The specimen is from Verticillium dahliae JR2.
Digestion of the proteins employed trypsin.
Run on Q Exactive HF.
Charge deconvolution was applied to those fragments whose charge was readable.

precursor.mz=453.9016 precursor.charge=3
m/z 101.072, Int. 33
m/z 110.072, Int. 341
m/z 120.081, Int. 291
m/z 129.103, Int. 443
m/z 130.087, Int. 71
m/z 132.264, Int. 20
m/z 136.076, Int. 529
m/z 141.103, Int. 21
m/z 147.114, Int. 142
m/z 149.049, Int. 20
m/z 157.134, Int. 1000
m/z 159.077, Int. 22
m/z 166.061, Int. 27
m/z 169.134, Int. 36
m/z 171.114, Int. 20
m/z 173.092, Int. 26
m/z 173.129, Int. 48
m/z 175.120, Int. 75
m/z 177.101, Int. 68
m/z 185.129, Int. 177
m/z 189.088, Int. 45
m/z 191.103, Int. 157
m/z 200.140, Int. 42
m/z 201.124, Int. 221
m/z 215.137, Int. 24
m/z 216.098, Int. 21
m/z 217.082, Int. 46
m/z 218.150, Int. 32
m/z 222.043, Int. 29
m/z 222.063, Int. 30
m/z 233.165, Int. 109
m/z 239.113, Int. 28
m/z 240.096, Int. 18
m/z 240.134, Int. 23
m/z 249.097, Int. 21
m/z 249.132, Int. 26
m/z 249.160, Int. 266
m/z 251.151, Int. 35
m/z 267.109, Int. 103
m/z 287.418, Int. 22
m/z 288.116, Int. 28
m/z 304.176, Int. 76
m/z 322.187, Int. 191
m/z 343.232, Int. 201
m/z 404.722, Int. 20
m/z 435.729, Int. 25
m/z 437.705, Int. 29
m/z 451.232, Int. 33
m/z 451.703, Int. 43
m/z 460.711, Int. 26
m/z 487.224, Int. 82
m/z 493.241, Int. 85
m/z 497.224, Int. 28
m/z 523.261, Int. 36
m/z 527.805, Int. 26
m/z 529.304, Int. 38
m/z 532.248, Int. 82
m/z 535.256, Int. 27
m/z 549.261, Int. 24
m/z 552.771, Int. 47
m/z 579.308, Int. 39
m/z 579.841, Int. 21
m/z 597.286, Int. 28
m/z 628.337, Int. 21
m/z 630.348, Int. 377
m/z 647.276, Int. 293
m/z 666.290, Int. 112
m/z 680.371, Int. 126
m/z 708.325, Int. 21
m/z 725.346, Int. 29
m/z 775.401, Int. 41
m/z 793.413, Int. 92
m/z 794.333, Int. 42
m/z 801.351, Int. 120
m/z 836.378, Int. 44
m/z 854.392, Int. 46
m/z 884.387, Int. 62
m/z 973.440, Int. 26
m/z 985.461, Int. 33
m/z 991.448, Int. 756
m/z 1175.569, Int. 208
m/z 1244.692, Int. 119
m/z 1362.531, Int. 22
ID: AIAIHEQKYDTA
Estimated confidence: 99%
Not ruled out: n/a
PTMs: none; Precursor mass error: -0.0 ppm; Cleavages seen: 7 of 11; Protein's organism: Verticillium dahliae; Observed mass: 1358.683 Da; Order taken from the database: A1-I2, K8-D10, T11-A12
Annotation:
* 101.072 = immonium Q
* 110.072 = immonium H
* 136.076 = immonium Y
* 157.134 = a2
* 173.092 = y2-H2O
* 185.129 = b2
* 189.088 = internal DT-CO
* 191.103 = y2
* 217.082 = internal DT
* 239.113 = internal HE-CO
* 249.097 = internal HE-H2O
* 251.151 = internal IH
* 267.109 = internal HE
* 288.116 = y3-H2O
* 322.187 = internal AIH
* 451.232 = internal AIHE
* 487.224 = y8-H2O 2+
* 523.261 = internal HEQK
* 552.771 = y9 2+
* 597.286 = y5
* 708.325 = y6-NH3
* 725.346 = y6
* 836.378 = y7-H2O
* 854.392 = y7
* 973.440 = y8-H2O
* 991.448 = y8
* 1175.569 = y10